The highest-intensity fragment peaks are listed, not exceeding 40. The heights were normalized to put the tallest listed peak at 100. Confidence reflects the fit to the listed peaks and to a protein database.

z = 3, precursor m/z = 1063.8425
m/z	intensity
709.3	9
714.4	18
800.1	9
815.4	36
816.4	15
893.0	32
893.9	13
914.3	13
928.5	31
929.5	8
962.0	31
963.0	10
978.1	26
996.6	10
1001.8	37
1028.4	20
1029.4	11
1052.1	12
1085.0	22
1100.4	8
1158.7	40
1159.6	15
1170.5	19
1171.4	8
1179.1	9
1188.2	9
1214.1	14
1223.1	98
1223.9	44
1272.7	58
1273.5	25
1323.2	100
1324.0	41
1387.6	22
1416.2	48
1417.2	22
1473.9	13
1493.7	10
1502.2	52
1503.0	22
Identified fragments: y8 (714.4), y9 +T (815.4), y10 +V (914.3), y11 +N (1028.4), y13 +AA (1170.5), y17^2 (800.1), y19^2 +GE (893.0), y20^2 +A (928.5), y21^2 +V (978.1), y23^2 +DV (1085.0), y24^2 +F (1158.7), y25^2 +E (1223.1), y26^2 +V (1272.7), y27^2 +T (1323.2), y29^2 +GE (1416.2), y30^2 +D (1473.9), y31^2 +G (1502.2), b24^2 (1188.2), y25-H2O^2 (1214.1), b24-H2O^2 (1179.1), y28^2 or b14-H2O (1387.6), y9 M+1 (816.4), y11 M+1 (1029.4), y13 M+1 (1171.4)
Leading candidate: SVGDGETVEFDVVAGEKGNEAANVTGPGGEAVK
ID confidence: very strong
Mods: none
Molecular formula: C134H213N37O53
Explained intensity: 70%
Bond coverage: 17 of 32
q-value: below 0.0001
Taxon: Bemisia tabaci
Precursor neutral mass: 3188.506 Da
Stretches of unproven order: S1-V2, G5-E6, D11-V12, G15-E16, K17-E20, G26-K33

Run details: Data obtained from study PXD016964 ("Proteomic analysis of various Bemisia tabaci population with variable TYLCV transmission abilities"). Biological source: Bemisia tabaci. Recorded for this sample: material: whole adult insects; medium: cotton seedlings. Digestion was done with trypsin. Spectra from LTQ Orbitrap Velos. Fragment m/z values are accurate only to about 0.5.